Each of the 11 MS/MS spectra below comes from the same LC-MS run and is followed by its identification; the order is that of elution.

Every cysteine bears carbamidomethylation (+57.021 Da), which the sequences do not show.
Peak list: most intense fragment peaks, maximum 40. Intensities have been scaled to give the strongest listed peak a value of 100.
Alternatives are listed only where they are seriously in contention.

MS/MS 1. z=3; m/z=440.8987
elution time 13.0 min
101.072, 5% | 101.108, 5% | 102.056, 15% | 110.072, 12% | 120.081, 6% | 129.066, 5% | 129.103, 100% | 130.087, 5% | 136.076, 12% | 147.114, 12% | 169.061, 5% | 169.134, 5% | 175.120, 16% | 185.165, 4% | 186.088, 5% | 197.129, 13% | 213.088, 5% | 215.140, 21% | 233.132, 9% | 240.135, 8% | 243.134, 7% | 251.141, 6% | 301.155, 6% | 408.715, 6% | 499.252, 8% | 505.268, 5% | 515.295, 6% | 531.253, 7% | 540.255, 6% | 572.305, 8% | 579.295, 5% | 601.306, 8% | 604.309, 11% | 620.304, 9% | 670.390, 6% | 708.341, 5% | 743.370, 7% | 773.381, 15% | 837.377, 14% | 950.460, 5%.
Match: IKEIEEEM(ox)KR - 0.99
Mods: oxidation on M8; Protein match: Uncharacterized protein (FUG_LOCUS89403, A0A2H3HL50); Organism: Gibberella zeae
Identified fragments: 175.120 (y1) | 579.295 (y4) | 708.341 (y5) | 837.377 (y6) | 950.460 (y7) | 540.255 (y8^2) | 604.309 (y9^2) | 515.295 (y4-64) | 773.381 (y6-64) | 531.253 (y8-18^2) | 572.305 (y9-64^2) | 101.108 (immonium K) | 102.056 (immonium E)

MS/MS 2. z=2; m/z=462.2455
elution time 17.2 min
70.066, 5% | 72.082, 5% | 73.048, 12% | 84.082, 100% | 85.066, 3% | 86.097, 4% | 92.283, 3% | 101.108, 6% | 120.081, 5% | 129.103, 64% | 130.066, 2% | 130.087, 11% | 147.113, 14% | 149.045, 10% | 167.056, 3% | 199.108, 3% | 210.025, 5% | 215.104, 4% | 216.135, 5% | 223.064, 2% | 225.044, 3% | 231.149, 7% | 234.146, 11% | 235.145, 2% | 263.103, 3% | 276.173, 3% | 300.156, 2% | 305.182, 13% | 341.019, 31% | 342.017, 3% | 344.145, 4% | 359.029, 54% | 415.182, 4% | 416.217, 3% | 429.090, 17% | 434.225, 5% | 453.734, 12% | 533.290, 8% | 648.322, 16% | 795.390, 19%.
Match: KFDVEASK - 0.99
Mods: none; Protein match: CRAL-TRIO domain-containing protein (FUG_LOCUS296808, A0A2H3H1N8); Organism: Gibberella zeae
Identified fragments: 147.113 (y1) | 234.146 (y2) | 305.182 (y3) | 434.225 (y4) | 533.290 (y5) | 648.322 (y6) | 795.390 (y7) | 276.173 (b2) | 129.103 (y1-18) | 130.087 (y1-17) | 216.135 (y2-18) | 416.217 (y4-18) | 101.108 (a1) | 453.734 (parent-17^2) | 300.156 (int(VEA)) | 344.145 (int(DVE)) | 415.182 (int(DVEA)) | 72.082 (immonium V) | 84.082 (immonium K-17) | 120.081 (immonium F)

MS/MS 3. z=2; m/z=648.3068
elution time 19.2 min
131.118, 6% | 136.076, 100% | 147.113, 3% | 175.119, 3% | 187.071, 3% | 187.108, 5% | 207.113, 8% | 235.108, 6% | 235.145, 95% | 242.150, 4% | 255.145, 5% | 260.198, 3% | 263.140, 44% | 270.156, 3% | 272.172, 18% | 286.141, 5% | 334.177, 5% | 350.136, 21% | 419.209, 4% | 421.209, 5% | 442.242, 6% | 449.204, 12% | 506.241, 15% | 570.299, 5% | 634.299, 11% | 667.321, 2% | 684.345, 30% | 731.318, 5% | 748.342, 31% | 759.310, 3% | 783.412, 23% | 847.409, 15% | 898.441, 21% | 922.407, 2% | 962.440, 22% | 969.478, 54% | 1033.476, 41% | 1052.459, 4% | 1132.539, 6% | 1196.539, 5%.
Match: VYADVNQSM(ox)PR - 0.99
Mods: oxidation on M9
Identified fragments: 175.119 (y1) | 272.172 (y2) | 419.209 (y3) | 506.241 (y4) | 634.299 (y5) | 748.342 (y6) | 847.409 (y7) | 962.440 (y8) | 1033.476 (y9) | 1196.539 (y10) | 263.140 (b2) | 334.177 (b3) | 449.204 (b4) | 255.145 (y2-17) | 442.242 (y4-64) | 570.299 (y5-64) | 684.345 (y6-64) | 731.318 (y6-17) | 783.412 (y7-64) | 898.441 (y8-64) | 969.478 (y9-64) | 1132.539 (y10-64) | 235.145 (a2) | 421.209 (a4) | 187.071 (int(AD)) | 207.113 (int(YA-28)) | 235.108 (int(YA)) | 286.141 (int(ADV)) | 350.136 (int(YAD)) | 136.076 (immonium Y)

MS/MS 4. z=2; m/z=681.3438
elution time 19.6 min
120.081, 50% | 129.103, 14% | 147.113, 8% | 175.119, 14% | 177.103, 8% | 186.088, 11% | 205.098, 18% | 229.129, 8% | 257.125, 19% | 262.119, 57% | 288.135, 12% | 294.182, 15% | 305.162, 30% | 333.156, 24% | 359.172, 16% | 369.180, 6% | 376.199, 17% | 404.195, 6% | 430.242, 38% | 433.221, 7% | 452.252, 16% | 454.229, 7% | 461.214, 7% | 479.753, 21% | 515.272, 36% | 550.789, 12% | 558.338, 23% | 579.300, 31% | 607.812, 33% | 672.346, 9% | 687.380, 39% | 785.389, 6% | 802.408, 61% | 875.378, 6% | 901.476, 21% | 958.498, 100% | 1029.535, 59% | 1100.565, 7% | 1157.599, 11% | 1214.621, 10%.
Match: FGGAAGVDEKGPTR - 0.99
Mods: none; Protein match: Methylglutaconyl-CoA hydratase (FUG_LOCUS356046, A0A4E9EBS7); Organism: Gibberella zeae
Identified fragments: 175.119 (y1) | 430.242 (y4) | 558.338 (y5) | 687.380 (y6) | 802.408 (y7) | 901.476 (y8) | 958.498 (y9) | 479.753 (y9^2) | 1029.535 (y10) | 515.272 (y10^2) | 1100.565 (y11) | 550.789 (y11^2) | 1157.599 (y12) | 579.300 (y12^2) | 1214.621 (y13) | 607.812 (y13^2) | 205.098 (b2) | 262.119 (b3) | 333.156 (b4) | 404.195 (b5) | 461.214 (b6) | 177.103 (a2) | 305.162 (a4) | 376.199 (a5) | 433.221 (a6) | 672.346 (parent-18^2) | 186.088 (int(GGA)) | 257.125 (int(GGAA)) | 120.081 (immonium F)

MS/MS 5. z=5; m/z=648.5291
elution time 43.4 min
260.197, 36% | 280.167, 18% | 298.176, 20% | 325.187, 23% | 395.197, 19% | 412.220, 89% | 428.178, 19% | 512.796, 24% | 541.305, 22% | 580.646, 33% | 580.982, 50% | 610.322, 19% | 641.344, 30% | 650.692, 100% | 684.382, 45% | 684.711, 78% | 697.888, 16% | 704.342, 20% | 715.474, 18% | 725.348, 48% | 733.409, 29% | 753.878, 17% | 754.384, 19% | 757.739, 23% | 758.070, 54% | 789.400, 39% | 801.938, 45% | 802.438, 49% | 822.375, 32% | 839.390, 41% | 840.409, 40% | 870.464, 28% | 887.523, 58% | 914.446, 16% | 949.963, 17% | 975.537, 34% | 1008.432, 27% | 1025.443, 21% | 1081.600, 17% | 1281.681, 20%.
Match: SPLNPTDNEGYTPLHHAIAEGHGDTAVALLK - 0.98
Mods: none; Protein match: Uncharacterized protein (FUG_LOCUS580614, A0A2H3FU75); Organism: Gibberella zeae
Identified fragments: 260.197 (y2) | 715.474 (y7) | 887.523 (y9) | 512.796 (y10^2) | 1081.600 (y11) | 541.305 (y11^2) | 1281.681 (y13) | 641.344 (y13^2) | 697.888 (y14^2) | 733.409 (y15^2) | 801.938 (y16^2) | 870.464 (y17^2) | 580.646 (y17^3) | 975.537 (y19^2) | 650.692 (y19^3) | 684.382 (y20^3) | 757.739 (y22^3) | 298.176 (b3) | 412.220 (b4) | 610.322 (b6) | 725.348 (b7) | 839.390 (b8) | 280.167 (b3-18) | 395.197 (b4-17) | 1008.432 (b10-17) | 325.187 (int(PLN)) | 428.178 (int(NPTD)) | 580.982 (y17^3 isotope) | 684.711 (y20^3 isotope) | 758.070 (y22^3 isotope) | 802.438 (y16^2 isotope)

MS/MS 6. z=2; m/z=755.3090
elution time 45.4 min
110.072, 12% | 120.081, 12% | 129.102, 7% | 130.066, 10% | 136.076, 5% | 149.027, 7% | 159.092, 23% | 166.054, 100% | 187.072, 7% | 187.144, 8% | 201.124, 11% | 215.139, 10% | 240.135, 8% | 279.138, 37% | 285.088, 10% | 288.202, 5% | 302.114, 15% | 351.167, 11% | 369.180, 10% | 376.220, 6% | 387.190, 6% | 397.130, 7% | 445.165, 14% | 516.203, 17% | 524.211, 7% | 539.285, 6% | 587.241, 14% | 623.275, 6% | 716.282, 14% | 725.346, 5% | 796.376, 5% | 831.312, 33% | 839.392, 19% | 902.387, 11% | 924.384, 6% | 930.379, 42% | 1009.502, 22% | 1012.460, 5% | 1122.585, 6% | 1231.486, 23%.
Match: FCHAAEDVWDIM(ox) - 0.99
Mods: oxidation on M12; Protein match: Uncharacterized protein (FUG_LOCUS350141, A0A2H3FU98); Organism: Gibberella zeae
Identified fragments: 166.054 (y1) | 279.138 (y2) | 445.165 (b3) | 516.203 (b4) | 587.241 (b5) | 716.282 (b6) | 831.312 (b7) | 930.379 (b8) | 1231.486 (b10) | 215.139 (y2-64) | 902.387 (a8) | 302.114 (int(WD)) | 110.072 (immonium H) | 120.081 (immonium F) | 159.092 (immonium W)
Likely interfering peptide: EGVTLGLGGSFDTQK, charge 2, m/z 754.88; its peaks: 187.072 (b2) | 376.220 (y3) | 387.190 (b4) | 725.346 (y6) | 839.392 (y8) | 1009.502 (y10) | 1122.585 (y11)

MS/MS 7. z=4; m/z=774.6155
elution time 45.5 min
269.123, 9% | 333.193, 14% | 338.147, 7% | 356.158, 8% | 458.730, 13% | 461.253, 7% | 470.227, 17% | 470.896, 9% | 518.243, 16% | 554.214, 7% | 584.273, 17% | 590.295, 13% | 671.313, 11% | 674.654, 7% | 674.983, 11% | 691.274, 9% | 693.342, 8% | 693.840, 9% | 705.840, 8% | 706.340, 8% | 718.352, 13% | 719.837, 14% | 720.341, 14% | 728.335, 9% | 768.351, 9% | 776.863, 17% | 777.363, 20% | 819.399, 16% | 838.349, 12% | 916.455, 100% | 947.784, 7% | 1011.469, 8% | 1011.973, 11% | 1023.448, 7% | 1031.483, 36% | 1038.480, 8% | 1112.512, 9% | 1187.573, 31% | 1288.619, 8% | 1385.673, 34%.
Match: SAPNGSVFLFHACAHNPTGVDPTQEQWK - 0.90
Mods: only the fixed ones; Protein match: Aspartate aminotransferase (FUG_LOCUS296850, A0A4U9FAG3); Organism: Gibberella zeae
Identified fragments: 333.193 (y2) | 461.253 (y3) | 590.295 (y4) | 718.352 (y5) | 819.399 (y6) | 916.455 (y7) | 458.730 (y7^2) | 1031.483 (y8) | 1187.573 (y10) | 1288.619 (y11) | 1385.673 (y12) | 693.342 (y12^2) | 1038.480 (y18^2) | 269.123 (int(PNG)) | 356.158 (int(PNGS)) | 470.227 (int(PTGVD)) | 584.273 (int(PTQEQ)) | 693.840 (y12^2 isotope)

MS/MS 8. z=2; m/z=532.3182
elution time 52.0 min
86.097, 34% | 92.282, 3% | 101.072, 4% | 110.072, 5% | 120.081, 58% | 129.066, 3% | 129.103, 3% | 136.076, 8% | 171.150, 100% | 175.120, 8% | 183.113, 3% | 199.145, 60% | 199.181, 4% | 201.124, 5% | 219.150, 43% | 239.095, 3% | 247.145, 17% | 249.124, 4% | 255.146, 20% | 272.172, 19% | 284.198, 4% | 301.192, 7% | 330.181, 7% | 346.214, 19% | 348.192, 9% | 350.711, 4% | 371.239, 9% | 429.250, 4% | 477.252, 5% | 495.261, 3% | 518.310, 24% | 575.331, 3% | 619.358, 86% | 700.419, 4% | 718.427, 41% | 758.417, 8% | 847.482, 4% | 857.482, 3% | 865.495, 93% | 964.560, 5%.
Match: VVFVTFVPR - 0.99
Mods: none; Protein match: Macro domain-containing protein (FUG_LOCUS416567, A0A4E9E5L4); Organism: Gibberella zeae
Identified fragments: 175.120 (y1) | 272.172 (y2) | 371.239 (y3) | 518.310 (y4) | 619.358 (y5) | 718.427 (y6) | 865.495 (y7) | 964.560 (y8) | 199.145 (b2) | 346.214 (b3) | 255.146 (y2-17) | 700.419 (y6-18) | 350.711 (y6-18^2) | 847.482 (y7-18) | 171.150 (a2) | 183.113 (int(VT-18)) | 201.124 (int(VT)) | 219.150 (int(VF-28)) | 247.145 (int(VF)) | 249.124 (int(TF)) | 330.181 (int(FVT-18)) | 348.192 (int(FVT)) | 495.261 (int(FVTF)) | 120.081 (immonium F)

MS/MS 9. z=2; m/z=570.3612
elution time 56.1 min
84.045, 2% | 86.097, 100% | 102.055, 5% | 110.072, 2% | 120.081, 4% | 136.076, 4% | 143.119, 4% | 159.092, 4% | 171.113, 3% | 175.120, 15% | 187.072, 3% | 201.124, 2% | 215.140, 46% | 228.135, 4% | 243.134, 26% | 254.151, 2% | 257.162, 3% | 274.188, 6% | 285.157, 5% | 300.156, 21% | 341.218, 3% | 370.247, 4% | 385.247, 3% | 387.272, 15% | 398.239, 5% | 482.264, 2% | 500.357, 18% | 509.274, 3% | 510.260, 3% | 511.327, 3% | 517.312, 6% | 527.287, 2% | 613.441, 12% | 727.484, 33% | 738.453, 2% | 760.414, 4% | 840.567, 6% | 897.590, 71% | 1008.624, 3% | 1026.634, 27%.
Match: IEGLNLIIVR - 0.99
Mods: none; Protein match: NAD-dependent epimerase/dehydratase domain-containing protein (FUG_LOCUS257649, A0A2H3FTY9); Organism: Gibberella zeae
Identified fragments: 175.120 (y1) | 274.188 (y2) | 387.272 (y3) | 500.357 (y4) | 613.441 (y5) | 727.484 (y6) | 840.567 (y7) | 897.590 (y8) | 1026.634 (y9) | 243.134 (b2) | 300.156 (b3) | 527.287 (b5) | 257.162 (y2-17) | 370.247 (y3-17) | 1008.624 (y9-18) | 509.274 (b5-18) | 510.260 (b5-17) | 215.140 (a2) | 143.119 (int(GL-28)) | 171.113 (int(GL)) | 187.072 (int(EG)) | 228.135 (int(LN)) | 285.157 (int(GLN)) | 341.218 (int(LNL)) | 398.239 (int(GLNL)) | 84.045 (immonium E-18) | 86.097 (immonium L/I) | 102.055 (immonium E)

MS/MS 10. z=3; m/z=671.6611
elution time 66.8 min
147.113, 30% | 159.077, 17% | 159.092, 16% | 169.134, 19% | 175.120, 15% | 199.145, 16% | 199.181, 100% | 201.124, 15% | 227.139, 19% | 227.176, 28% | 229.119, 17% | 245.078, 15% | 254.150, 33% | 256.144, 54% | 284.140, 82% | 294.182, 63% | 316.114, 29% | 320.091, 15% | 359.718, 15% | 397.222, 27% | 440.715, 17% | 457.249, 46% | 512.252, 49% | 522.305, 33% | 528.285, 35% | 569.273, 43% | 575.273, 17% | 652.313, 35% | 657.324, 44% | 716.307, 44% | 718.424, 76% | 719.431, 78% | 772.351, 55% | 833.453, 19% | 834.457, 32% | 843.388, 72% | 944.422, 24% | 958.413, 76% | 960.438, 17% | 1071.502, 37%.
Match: LLPWLDGM(ox)LDADEAYFK - 0.98
Mods: oxidation on M8; Protein match: Fructose-bisphosphate aldolase (FUG_LOCUS55383, A0A2H3FZY5); Organism: Gibberella zeae
Identified fragments: 147.113 (y1) | 294.182 (y2) | 457.249 (y3) | 528.285 (y4) | 657.324 (y5) | 772.351 (y6) | 843.388 (y7) | 958.413 (y8) | 1071.502 (y9) | 227.176 (b2) | 199.181 (a2) | 201.124 (int(LD-28)) | 229.119 (int(LD)) | 245.078 (int(DE)) | 256.144 (int(PW-28)) | 284.140 (int(PW)) | 316.114 (int(ADE)) | 320.091 (int(DGM(ox))) | 397.222 (int(LPW)) | 512.252 (int(PWLD)) | 569.273 (int(PWLDG)) | 716.307 (int(PWLDGM(ox))) | 159.092 (immonium W)

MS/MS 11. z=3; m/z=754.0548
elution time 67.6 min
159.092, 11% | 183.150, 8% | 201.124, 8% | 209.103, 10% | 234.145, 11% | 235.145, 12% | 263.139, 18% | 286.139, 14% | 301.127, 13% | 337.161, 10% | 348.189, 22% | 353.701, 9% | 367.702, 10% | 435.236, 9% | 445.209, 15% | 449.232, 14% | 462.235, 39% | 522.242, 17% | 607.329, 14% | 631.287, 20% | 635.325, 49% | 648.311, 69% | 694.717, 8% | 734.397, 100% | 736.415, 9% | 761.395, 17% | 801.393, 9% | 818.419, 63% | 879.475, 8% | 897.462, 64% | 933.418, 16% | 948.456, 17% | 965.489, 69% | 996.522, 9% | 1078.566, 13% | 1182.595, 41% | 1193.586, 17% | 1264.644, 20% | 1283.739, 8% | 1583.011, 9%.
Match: AHQGAGIVYVADIFGIWNNSK - 0.99
Mods: none; Protein match: Dienelactone hydrolase domain-containing protein (FUG_LOCUS511628, A0A2H3HBX6); Organism: Gibberella zeae
Identified fragments: 234.145 (y2) | 348.189 (y3) | 462.235 (y4) | 648.311 (y5) | 761.395 (y6) | 818.419 (y7) | 965.489 (y8) | 1078.566 (y9) | 1193.586 (y10) | 1264.644 (y11) | 209.103 (b2) | 337.161 (b3) | 522.242 (b6) | 635.325 (b7) | 734.397 (b8) | 367.702 (b8^2) | 897.462 (b9) | 449.232 (b9^2) | 996.522 (b10) | 1182.595 (b12) | 445.209 (y4-17) | 631.287 (y5-17) | 801.393 (y7-17) | 948.456 (y8-17) | 607.329 (a7) | 235.145 (int(VY-28)) | 263.139 (int(VY)) | 286.139 (int(VAD)) | 301.127 (int(WN)) | 159.092 (immonium W)

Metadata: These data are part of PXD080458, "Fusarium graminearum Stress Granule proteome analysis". Origin (species): Fusarium graminearum. Sample details: extract: stress granule-enriched fraction. The enzyme used for digestion was trypsin. Instrument of acquisition: Q Exactive.